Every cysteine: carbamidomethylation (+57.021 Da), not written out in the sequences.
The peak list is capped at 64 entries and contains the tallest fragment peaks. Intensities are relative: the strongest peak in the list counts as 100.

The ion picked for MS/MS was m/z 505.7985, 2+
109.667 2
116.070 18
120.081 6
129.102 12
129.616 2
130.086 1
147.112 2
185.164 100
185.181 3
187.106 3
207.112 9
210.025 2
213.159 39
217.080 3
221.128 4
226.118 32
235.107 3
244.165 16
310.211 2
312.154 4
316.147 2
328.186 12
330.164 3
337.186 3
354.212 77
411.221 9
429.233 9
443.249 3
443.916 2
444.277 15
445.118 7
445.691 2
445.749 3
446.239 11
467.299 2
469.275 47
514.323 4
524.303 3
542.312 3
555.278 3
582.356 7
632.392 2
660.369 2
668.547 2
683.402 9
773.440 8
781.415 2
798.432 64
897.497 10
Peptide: LVDTLPQKP, probability 99%
Elemental formula: C46H79N11O14 | Calculated mass: 1009.5808 Da | Precursor error: +1.6 ppm | Matched intensity: 81% | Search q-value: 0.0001 | Source protein: Uteroglobin (SCGB1A1, P11684) | Position in protein: 65-73 | Taxon: Homo sapiens | Precursor neutral mass: 1009.582 Da | Order taken from the database: P6-Q7
Ions assigned:
109.667 2 unknown
116.070 18 y1
120.081 6 unknown
129.102 12 unknown
129.616 2 unknown
130.086 1 unknown
147.112 2 unknown
185.164 100 a2
185.181 3 unknown
187.106 3 unknown
207.112 9 unknown
210.025 2 unknown
213.159 39 b2
217.080 3 DT internal
221.128 4 unknown
226.118 32 PQ internal
235.107 3 unknown
244.165 16 y2
310.211 2 unknown
312.154 4 DTL-H2O internal
316.147 2 VDT internal
328.186 12 b3
330.164 3 DTL internal
337.186 3 unknown
354.212 77 y3-H2O
411.221 9 b4-H2O
429.233 9 b4
443.249 3 unknown
443.916 2 unknown
444.277 15 unknown
445.118 7 unknown
445.691 2 unknown
445.749 3 unknown
446.239 11 unknown
467.299 2 LPQK internal
469.275 47 y4
514.323 4 a5
524.303 3 b5-H2O
542.312 3 b5
555.278 3 unknown
582.356 7 y5
632.392 2 unknown
660.369 2 unknown
668.547 2 unknown
683.402 9 y6
773.440 8 unknown
781.415 2 y7-NH3
798.432 64 y7
897.497 10 y8

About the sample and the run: This one is from Homo sapiens. Recorded for this sample: material: tracheal aspirate; clinical group: intubated premature infant with lung injury. Digestion was done with trypsin. Note that the data were acquired on Q Exactive with HCD fragmentation.